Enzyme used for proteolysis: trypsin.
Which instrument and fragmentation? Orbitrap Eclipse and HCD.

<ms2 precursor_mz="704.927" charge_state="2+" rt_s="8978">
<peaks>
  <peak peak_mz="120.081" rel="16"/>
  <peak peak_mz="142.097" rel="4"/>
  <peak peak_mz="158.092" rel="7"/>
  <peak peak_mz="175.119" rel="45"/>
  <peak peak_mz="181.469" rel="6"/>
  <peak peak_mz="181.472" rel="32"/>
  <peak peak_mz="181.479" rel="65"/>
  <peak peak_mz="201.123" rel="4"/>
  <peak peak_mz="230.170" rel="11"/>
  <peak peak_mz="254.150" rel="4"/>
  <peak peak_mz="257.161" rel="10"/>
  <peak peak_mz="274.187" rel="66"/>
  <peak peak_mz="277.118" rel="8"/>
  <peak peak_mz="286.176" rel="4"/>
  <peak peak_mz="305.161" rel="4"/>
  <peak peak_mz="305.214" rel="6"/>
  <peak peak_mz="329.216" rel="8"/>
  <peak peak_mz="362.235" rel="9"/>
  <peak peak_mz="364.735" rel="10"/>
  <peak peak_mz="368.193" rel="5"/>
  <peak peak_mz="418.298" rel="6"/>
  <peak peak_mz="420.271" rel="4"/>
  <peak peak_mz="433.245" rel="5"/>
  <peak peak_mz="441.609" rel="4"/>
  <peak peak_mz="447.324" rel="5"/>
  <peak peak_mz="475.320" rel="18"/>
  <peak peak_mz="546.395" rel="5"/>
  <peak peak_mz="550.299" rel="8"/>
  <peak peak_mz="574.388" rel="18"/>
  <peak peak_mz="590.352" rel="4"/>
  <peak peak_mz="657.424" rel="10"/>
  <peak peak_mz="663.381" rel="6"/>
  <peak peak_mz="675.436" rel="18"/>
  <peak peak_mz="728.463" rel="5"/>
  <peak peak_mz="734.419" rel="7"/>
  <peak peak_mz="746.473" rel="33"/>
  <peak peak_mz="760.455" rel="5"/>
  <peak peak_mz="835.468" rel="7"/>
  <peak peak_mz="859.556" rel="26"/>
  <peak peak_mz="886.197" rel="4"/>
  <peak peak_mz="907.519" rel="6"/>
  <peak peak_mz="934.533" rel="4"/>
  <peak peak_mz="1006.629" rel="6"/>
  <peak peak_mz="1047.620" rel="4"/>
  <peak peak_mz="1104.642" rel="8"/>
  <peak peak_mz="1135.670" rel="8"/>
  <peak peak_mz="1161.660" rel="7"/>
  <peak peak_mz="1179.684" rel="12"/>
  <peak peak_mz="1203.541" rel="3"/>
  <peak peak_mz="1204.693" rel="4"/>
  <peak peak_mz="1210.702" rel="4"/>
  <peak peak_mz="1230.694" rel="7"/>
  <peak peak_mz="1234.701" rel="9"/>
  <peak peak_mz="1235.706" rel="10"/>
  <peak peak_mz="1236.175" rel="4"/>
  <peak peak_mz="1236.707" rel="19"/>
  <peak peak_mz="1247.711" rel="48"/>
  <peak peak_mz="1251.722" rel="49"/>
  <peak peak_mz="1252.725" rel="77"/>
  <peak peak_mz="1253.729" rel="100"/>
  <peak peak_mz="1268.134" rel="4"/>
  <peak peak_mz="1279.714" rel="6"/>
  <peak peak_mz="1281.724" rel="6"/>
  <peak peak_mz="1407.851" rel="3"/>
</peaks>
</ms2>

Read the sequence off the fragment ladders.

With m/z 704.927 and charge 2+, the precursor has a neutral mass of 1407.839 Da.

Take water plus a proton (19.018) as the start and read the y series from the C-terminus:
y1 175.119: +156.101 = R
y2 274.187: +99.068 = V
y4 550.299: +276.112 = perhaps E + F (order unknown)
y5 663.381: +113.082 = L/I
y6 734.419: +71.038 = A
y7 835.468: +101.049 = T
y8 934.533: +99.065 = V
y9 1047.620: +113.087 = L/I
From the last y ion up to MH+: 361.23 = G with the terminal +304.21

We read the b series from the N-terminus, starting from a proton (1.007):
b1 362.235: +361.228 = G with the terminal +304.21
b2 475.320: +113.085 = L/I
b3 574.388: +99.068 = V
b4 675.436: +101.048 = T
b5 746.473: +71.037 = A
b6 859.556: +113.083 = L/I
b7 1006.629: +147.073 = F
b8 1135.670: +129.041 = E
What is left from the last b ion to MH+ less water: 255.17 = perhaps R + V (order unknown)

Peptide match (tmtpro)-GLVTALFEVR; calc. mass 1407.841 Da. Caveat: nothing in these steps tells L from I.

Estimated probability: 0.99
Ions assigned: y1 +R (175.119) | y2 +V (274.187) | y4 +FE (550.299) | y5 +L (663.381) | y6 +A (734.419) | y7 +T (835.468) | y8 +V (934.533) | y9 +L (1047.620) | b1 +(tmtpro)-G (362.235) | b2 +L (475.320) | b3 +V (574.388) | b4 +T (675.436) | b5 +A (746.473) | b6 +L (859.556) | b7 +F (1006.629) | b8 +E (1135.670) | y1-NH3 (158.092) | y2-NH3 (257.161) | b4-H2O (657.424) | b5-H2O (728.463) | a2 (447.324) | a3 (546.395) | int TAL (286.176) | int TALF (433.245) | imm(F) (120.081) | intact tag (305.214)